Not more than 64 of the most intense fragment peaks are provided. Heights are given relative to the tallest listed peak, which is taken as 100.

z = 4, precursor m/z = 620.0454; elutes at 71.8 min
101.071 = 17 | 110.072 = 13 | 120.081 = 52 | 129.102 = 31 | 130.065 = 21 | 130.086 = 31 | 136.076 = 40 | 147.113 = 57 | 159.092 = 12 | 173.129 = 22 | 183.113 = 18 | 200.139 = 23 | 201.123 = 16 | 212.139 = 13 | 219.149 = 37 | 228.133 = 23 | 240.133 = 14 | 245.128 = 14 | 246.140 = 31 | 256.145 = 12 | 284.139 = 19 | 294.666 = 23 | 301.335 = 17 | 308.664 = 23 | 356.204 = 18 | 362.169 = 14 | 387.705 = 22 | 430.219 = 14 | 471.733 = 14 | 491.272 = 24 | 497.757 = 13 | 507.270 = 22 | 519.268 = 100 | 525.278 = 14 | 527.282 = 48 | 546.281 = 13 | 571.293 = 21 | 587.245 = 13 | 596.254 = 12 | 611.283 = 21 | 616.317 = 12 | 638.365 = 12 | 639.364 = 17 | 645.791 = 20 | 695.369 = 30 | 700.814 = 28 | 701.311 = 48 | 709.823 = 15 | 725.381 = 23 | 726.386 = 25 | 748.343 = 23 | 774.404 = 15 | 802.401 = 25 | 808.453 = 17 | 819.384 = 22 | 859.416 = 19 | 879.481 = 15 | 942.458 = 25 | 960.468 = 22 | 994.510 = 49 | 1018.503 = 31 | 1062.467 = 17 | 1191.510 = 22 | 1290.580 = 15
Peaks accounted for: b4 (519.268), y1 (147.113), immonium F (120.081), y12-17(2+) (701.311), immonium Y (136.076), y1-18 (129.102), y1-17 (130.086), y12-18(2+) (700.814), b6 (802.401), b8-18 (942.458), a4 (491.272), internal VQ (228.133), y6 (748.343), b5(2+) (308.664), internal VQ-28 (200.139), internal TV-28 (173.129), y10 (1191.510), b8 (960.468), y7 (819.384), y5 (611.283), y11(2+) (645.791), b7 (859.416), internal PW (284.139), b3 (356.204), internal TV-18 (183.113), y9 (1062.467), immonium Q (101.071), internal TV (201.123), y12(2+) (709.823), a6 (774.404), y11 (1290.580), b7(2+) (430.219), b8-18(2+) (471.733), immonium H (110.072), immonium W (159.092), b5 (616.317), internal PW-28 (256.145), y10(2+) (596.254)
Peptide candidates:
1. ARQYPWGTVQVENEAHCDFVK [0.99]
Molecular formula: C110H161N31O33S | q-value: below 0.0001 | Protein match: Septin-6 (Septin6, Q9R1T4) | Protein positions: 253-273 | Taxon: Mus musculus | Observed mass: 2476.152 Da
Probably co-isolated: VFDAIMNFRK, 2+, precursor 620.83. Ions: b3 (362.169), y5 (695.369), y6 (808.453), y7 (879.481), y8 (994.510)

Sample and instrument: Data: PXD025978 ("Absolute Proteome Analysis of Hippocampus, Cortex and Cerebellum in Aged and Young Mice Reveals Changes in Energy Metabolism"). This sample is of Mus musculus origin. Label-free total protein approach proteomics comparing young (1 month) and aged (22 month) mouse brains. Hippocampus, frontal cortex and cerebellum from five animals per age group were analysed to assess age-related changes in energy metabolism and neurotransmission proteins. Conditions of this sample: strain: C57BL/10J; extract: SDS lysate, MED FASP LysC and trypsin digest. Digestion: trypsin. Fragmentation by HCD; spectra measured on Q Exactive HF.